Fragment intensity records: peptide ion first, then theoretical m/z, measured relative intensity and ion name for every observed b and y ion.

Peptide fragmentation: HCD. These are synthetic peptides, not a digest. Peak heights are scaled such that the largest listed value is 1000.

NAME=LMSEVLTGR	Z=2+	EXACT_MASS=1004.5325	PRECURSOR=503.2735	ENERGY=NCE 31
mz | norm. int. | ion
175.119 | 20 | y1
232.140 | 30 | y2
245.132 | 140 | b2
332.164 | 30 | b3
333.188 | 80 | y3
446.272 | 200 | y4
461.206 | 20 | b4
545.341 | 200 | y5
674.383 | 110 | y6
761.415 | 1000 | y7
892.456 | 130 | y8
$$$$

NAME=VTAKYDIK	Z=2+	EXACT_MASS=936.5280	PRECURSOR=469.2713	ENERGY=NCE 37
mz | norm. int. | ion
147.113 | 1000 | y1
201.123 | 290 | b2
260.197 | 670 | y2
333.695 | 110 | y5^2
369.213 | 90 | y6^2
375.224 | 330 | y3
419.737 | 200 | y7^2
538.287 | 610 | y4
563.319 | 180 | b5
666.382 | 400 | y5
678.346 | 250 | b6
737.419 | 390 | y6
838.467 | 320 | y7
$$$$

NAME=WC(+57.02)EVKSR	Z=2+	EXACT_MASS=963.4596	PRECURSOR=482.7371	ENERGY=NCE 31
mz | norm. int. | ion
175.119 | 130 | y1
245.161 | 10 | y4^2
262.151 | 200 | y2
347.117 | 190 | b2
389.697 | 430 | y6^2
390.246 | 170 | y3
476.160 | 90 | b3
489.314 | 370 | y4
575.228 | 10 | b4
618.357 | 1000 | y5
778.388 | 870 | y6
$$$$

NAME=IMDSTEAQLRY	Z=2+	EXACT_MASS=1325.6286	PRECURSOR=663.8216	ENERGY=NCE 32
mz | norm. int. | ion
182.081 | 170 | y1
245.132 | 110 | b2
338.182 | 70 | y2
360.159 | 80 | b3
451.266 | 60 | y3
573.285 | 30 | b10^2
579.325 | 100 | y4
650.362 | 290 | y5
779.405 | 240 | y6
880.452 | 230 | y7
967.484 | 410 | y8
1082.511 | 1000 | y9
1145.562 | 30 | b10
1213.552 | 320 | y10
$$$$

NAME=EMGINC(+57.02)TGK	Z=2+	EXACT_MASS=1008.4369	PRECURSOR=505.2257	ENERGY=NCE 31
mz | norm. int. | ion
147.113 | 70 | y1
204.134 | 130 | y2
261.090 | 40 | b2
305.182 | 180 | y3
318.112 | 20 | b3
346.673 | 30 | y6^2
375.184 | 20 | y7^2
440.704 | 30 | y8^2
465.213 | 230 | y4
579.255 | 1000 | y5
692.340 | 90 | y6
749.361 | 800 | y7
880.402 | 40 | y8
$$$$

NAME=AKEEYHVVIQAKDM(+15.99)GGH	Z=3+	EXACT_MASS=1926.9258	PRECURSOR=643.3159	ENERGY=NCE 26
mz | norm. int. | ion
156.077 | 380 | y1
200.139 | 430 | b2
213.098 | 30 | y2
270.120 | 50 | y3
329.182 | 120 | b3
330.642 | 40 | y6^2
366.161 | 60 | y7^2
379.677 | 160 | b6^2
417.155 | 140 | y4
429.211 | 270 | b7^2
430.190 | 110 | y8^2
458.225 | 60 | b4
478.745 | 330 | b8^2
486.732 | 170 | y9^2
532.182 | 170 | y5
535.287 | 170 | b9^2
536.266 | 180 | y10^2
585.800 | 150 | y11^2
599.317 | 190 | b10^2
621.288 | 50 | b5
634.835 | 120 | b11^2
654.330 | 330 | y12^2
660.277 | 160 | y6
698.883 | 30 | b12^2
731.314 | 250 | y7
735.862 | 260 | y13^2
756.396 | 100 | b13^2
758.347 | 170 | b6
800.383 | 250 | y14^2
829.914 | 20 | b14^2
857.415 | 150 | b7
858.425 | 50 | b15^2
859.373 | 150 | y8
864.904 | 1000 | y15^2
886.935 | 160 | b16^2
956.484 | 130 | b8
972.457 | 160 | y9
1069.568 | 100 | b9
1071.525 | 150 | y10
1170.594 | 30 | y11
1197.626 | 40 | b10
1268.663 | 30 | b11
$$$$

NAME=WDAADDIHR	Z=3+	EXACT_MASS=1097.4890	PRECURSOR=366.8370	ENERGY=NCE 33
mz | norm. int. | ion
156.593 | 200 | y2^2
175.119 | 770 | y1
213.135 | 200 | y3^2
270.648 | 90 | y4^2
312.178 | 1000 | y2
328.162 | 120 | y5^2
363.680 | 130 | y6^2
399.199 | 20 | y7^2
425.262 | 540 | y3
540.289 | 460 | y4
655.316 | 540 | y5
726.353 | 430 | y6
797.390 | 20 | y7
$$$$

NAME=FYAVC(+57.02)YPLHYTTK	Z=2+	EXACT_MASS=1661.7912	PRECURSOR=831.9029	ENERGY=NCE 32
mz | norm. int. | ion
147.113 | 50 | y1
248.160 | 80 | y2
311.139 | 1000 | b2
349.208 | 90 | y3
382.176 | 940 | b3
430.237 | 30 | y7^2
481.245 | 100 | b4
511.769 | 10 | y8^2
512.271 | 190 | y4
591.784 | 70 | y9^2
649.330 | 300 | y5
676.837 | 40 | y11^2
762.414 | 70 | y6
859.467 | 850 | y7
1022.531 | 390 | y8
1151.534 | 20 | b9
1182.561 | 480 | y9
1281.630 | 170 | y10
1314.598 | 10 | b10
1352.667 | 200 | y11
1415.645 | 10 | b11
1515.730 | 10 | y12
$$$$

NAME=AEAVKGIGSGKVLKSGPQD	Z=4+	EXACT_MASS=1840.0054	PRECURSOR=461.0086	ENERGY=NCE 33
mz | norm. int. | ion
134.045 | 339 | y1
201.087 | 1000 | b2
262.103 | 54 | y2
272.124 | 179 | b3
359.156 | 232 | y3
371.193 | 36 | b4
416.178 | 89 | y4
422.232 | 36 | y8^2
429.242 | 89 | y13^3
486.280 | 54 | y9^2
490.947 | 143 | y15^3
499.287 | 18 | b5
503.210 | 107 | y5
514.790 | 36 | y10^2
523.970 | 36 | y16^3
547.649 | 250 | y17^3
549.319 | 36 | b12^2
556.309 | 71 | b6
558.306 | 54 | y11^2
586.817 | 232 | y12^2
590.663 | 89 | y18^3
605.861 | 54 | b13^2
631.305 | 286 | y6
643.359 | 71 | y13^2
669.393 | 107 | b7
669.909 | 71 | b14^2
671.870 | 464 | y14^2
713.425 | 18 | b15^2
735.917 | 536 | y15^2
744.389 | 464 | y7
785.452 | 54 | y16^2
843.457 | 250 | y8
1028.573 | 18 | y10
1172.627 | 18 | y12
$$$$

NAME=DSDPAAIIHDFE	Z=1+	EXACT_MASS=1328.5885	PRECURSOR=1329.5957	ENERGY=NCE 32
mz | norm. int. | ion
318.093 | 50 | b3
415.146 | 100 | b4
486.183 | 190 | b5
547.215 | 1000 | y4
557.220 | 970 | b6
660.299 | 330 | y5
670.304 | 710 | b7
773.383 | 110 | y6
783.388 | 170 | b8
920.447 | 100 | b9
1012.510 | 290 | y9
1035.474 | 130 | b10
1182.543 | 40 | b11
$$$$

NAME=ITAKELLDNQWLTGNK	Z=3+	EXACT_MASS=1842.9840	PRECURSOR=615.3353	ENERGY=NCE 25
mz | norm. int. | ion
147.113 | 110 | y1
215.139 | 360 | b2
261.156 | 70 | y2
318.177 | 260 | y3
359.698 | 80 | y6^2
385.245 | 30 | b7^2
419.225 | 650 | y4
423.727 | 70 | y7^2
442.758 | 30 | b8^2
480.749 | 70 | y8^2
499.779 | 180 | b9^2
532.309 | 950 | y5
543.314 | 30 | b5
563.809 | 340 | b10^2
656.398 | 300 | b6
656.848 | 170 | b11^2
718.388 | 1000 | y6
769.482 | 210 | b7
779.915 | 30 | y13^2
815.433 | 360 | y14^2
846.447 | 130 | y7
849.446 | 50 | b15^2
865.957 | 360 | y15^2
884.509 | 220 | b8
960.490 | 100 | y8
998.552 | 120 | b9
1075.517 | 90 | y9
1126.610 | 270 | b10
1312.690 | 30 | b11
$$$$